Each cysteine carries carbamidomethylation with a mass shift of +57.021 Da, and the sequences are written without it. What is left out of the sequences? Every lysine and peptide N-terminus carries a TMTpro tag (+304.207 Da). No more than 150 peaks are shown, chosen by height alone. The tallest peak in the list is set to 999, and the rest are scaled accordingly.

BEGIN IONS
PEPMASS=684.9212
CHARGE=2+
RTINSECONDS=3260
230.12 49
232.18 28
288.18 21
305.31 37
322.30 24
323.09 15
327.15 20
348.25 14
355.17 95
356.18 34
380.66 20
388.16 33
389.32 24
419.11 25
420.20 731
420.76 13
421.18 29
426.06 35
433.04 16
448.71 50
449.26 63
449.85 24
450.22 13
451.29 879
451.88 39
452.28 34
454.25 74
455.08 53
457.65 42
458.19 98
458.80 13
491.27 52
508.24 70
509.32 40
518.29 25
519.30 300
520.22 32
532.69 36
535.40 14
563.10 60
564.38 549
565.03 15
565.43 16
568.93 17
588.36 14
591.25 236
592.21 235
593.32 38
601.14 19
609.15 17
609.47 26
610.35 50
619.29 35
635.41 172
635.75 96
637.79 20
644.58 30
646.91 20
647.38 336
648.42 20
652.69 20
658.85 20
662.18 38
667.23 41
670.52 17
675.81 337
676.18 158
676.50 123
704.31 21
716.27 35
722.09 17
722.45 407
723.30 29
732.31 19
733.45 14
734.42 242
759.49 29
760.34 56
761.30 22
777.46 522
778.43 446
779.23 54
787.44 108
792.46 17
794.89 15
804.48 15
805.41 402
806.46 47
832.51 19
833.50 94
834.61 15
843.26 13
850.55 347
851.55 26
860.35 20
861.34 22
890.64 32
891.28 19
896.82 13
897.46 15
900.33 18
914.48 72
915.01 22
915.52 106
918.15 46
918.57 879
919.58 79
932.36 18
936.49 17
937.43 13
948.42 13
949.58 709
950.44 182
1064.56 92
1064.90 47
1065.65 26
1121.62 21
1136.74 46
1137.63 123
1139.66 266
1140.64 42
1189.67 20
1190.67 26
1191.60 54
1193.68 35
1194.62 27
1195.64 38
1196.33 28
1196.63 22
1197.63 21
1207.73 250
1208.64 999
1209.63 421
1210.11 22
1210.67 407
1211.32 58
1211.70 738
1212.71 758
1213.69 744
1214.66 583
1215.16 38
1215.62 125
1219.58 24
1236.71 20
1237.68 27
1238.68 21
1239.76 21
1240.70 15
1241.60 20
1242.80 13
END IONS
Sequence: DVQSAIK
ID confidence: 0.99
Modifications: only the fixed ones; Molecular formula: C48[13C]14H107N11[15N]4O18; Error: +0.6 ppm; Share of listed intensity explained: 40%; Cleavages seen: 6 of 6; Residues the ladder does not order: none
Peak labels: 420.20 (b1) | 451.29 (y1) | 491.27 (a2) | 519.30 (b2) | 520.22 (b2 13C) | 564.38 (y2) | 619.29 (a3) | 635.41 (y3) | 647.38 (b3) | 648.42 (b3 13C) | 675.81 (prec-H2O++) | 722.45 (y4) | 723.30 (y4 13C) | 734.42 (b4) | 787.44 (b5-H2O) | 805.41 (b5) | 806.46 (b5 13C) | 833.50 (y5-NH3) | 834.61 (y5-NH3 13C) | 850.55 (y5) | 851.55 (y5 13C) | 918.57 (b6) | 919.58 (b6 13C) | 949.58 (y6) | 950.44 (y6 13C)

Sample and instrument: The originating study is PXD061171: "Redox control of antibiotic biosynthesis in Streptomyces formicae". Sample species: Streptomyces formicae. Proteins were subjected to digestion with trypsin. Peptides were fragmented with CID and the spectra were recorded on Orbitrap Eclipse. Low-resolution MS/MS; allow 0.5 m/z on fragment masses.